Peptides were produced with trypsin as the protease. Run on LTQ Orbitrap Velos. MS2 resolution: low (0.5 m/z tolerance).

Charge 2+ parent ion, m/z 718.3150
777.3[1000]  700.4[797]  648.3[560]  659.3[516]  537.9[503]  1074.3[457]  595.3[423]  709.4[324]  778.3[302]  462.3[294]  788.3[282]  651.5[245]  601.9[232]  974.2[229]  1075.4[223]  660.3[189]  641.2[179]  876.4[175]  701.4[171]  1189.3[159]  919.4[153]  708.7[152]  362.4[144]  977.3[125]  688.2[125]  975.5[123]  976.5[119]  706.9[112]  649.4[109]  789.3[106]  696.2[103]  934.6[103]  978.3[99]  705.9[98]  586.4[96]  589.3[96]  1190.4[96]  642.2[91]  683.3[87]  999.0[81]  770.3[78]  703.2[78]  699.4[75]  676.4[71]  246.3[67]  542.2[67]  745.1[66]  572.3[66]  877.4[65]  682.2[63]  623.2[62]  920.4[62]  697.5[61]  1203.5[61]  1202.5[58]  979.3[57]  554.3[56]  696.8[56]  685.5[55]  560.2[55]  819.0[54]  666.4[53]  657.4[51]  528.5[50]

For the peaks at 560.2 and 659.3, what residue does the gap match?
The peaks are 99.1 apart, matching valine (V) with residue mass 99.1.

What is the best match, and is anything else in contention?
MDDPTVEWSEAR, 0.99

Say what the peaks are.
y2 at 246.3, y4 at 462.3, y9++ at 537.9, b5-H2O at 542.2, b5 at 560.2, y10-H2O++ at 586.4, y10++ at 595.3, b6-H2O at 641.2, b6-H2O 13C at 642.2, y5 at 648.3, y5 13C at 649.4, b6 at 659.3, b6 13C at 660.3, parent-H2O++ at 709.4, b7-H2O at 770.3, y6 at 777.3, y6 13C at 778.3, b7 at 788.3, b7 13C at 789.3, y7 at 876.4, y7 13C at 877.4, b8 at 974.2, y8 at 977.3, y8 13C at 978.3, y9 at 1074.3, y9 13C at 1075.4, y10 at 1189.3

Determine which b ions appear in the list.
b5, b6, b7 and b8.